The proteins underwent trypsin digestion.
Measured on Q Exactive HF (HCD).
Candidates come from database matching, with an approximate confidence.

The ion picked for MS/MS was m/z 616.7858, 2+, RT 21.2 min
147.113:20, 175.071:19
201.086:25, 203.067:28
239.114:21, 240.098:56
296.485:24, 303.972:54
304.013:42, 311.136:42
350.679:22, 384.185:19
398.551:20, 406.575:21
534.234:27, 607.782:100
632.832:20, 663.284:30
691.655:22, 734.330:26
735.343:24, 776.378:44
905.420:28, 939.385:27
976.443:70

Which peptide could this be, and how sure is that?
QQAELEEEEK, very strong

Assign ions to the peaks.
147.113,y1
534.234,y4
663.284,y5
776.378,y6
905.420,y7
976.443,y8
239.114,b2-H2O
240.098,b2-NH3
311.136,b3-NH3
607.782,precursor-H2O²⁺
201.086,internal-AE

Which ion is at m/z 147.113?
That's y1 at m/z 147.113, in other words the last residue (K), charge 1+.

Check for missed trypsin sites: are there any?
Missed sites: 0.

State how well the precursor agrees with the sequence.
The theoretical value, m/z 616.7857, yields a relative error of +0.2 ppm.

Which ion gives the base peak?
The ion precursor-H2O²⁺ accounts for m/z 607.782: the whole peptide after loss of water.